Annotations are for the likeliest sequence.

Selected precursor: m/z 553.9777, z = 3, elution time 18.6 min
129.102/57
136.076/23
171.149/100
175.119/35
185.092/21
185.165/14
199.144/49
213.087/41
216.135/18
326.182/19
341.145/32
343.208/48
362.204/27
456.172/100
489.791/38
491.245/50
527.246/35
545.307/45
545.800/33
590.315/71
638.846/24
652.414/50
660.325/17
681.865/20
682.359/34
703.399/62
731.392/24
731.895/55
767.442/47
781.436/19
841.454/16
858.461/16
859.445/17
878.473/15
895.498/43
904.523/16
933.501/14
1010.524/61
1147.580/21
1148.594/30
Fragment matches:
y1-H2O	129.102
a2	171.149
b2	199.144
y4	362.204
y5	491.245
y6	590.315
y13^2	681.865
y7	703.399
y14^2	731.392
b8	858.461
y11	1147.580
Suggested sequence: VVVSKDETVIVEGSAK - 99%
Formula: C72H126N18O26 | Precursor mass error: +1.3 ppm | Protein: Chaperonin GroEL (groEL, B2UKV8) | Residues: 322-337 | Organism: Akkermansia muciniphila | Residues the ladder does not order: S4-K5, D6-T8, G13-K16

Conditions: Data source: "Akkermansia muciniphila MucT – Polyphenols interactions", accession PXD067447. The biological source of the sample is Akkermansia muciniphila ATCC BAA-835. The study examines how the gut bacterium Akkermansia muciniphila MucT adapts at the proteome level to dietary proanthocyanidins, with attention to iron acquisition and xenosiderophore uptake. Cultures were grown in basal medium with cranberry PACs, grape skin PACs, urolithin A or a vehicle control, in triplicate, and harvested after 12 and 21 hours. The sample: strain: MucT (ATCC BAA-835); material: cells; medium: basal medium; treatment: vehicle control; time: 21 h. For digestion, trypsin was used. The spectra come from Orbitrap Exploris 480, and fragmentation was by HCD.